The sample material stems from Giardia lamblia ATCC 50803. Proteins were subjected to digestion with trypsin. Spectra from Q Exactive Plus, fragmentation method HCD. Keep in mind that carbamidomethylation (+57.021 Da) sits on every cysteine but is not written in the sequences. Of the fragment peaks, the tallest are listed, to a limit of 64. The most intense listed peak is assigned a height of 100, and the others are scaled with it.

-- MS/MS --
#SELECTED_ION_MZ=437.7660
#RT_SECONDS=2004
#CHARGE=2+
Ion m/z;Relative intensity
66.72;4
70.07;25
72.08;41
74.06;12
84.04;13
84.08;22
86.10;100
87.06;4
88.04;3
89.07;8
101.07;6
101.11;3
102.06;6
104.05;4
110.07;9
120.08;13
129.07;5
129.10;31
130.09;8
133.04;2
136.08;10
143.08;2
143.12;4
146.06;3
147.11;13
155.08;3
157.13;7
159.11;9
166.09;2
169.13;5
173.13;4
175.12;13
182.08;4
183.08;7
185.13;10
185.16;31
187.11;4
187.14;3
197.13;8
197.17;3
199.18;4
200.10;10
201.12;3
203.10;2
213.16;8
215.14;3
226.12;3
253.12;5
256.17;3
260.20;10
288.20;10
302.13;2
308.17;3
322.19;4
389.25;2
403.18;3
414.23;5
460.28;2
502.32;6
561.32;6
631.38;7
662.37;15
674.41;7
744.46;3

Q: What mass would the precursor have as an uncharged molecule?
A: The m/z less the proton mass (1.00728), all multiplied by 2, is 873.517 Da.

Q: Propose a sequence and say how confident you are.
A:
  LVTTAELK | 0.99

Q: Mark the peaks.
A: y1 at 147.11 | y2 at 260.20 | y4 at 460.28 | y5 at 561.32 | y6 at 662.37 | b2 at 213.16 | y1-H2O at 129.10 | y1-NH3 at 130.09 | a2 at 185.16 | internal TAE at 302.13 | internal TTAE at 403.18 | immonium V at 72.08 | immonium T at 74.06 | immonium E-H2O at 84.04 | immonium K-NH3 at 84.08 | immonium L/I at 86.10 | immonium K at 101.11 | immonium E at 102.06

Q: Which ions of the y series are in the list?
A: y1, y2, y4, y5 and y6.

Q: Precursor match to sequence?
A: Compared with the calculated m/z (437.7658), the error amounts to +0.4 ppm.

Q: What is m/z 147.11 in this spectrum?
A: Peak at m/z 147.11, assigned y1: the last residue (K), charge 1+.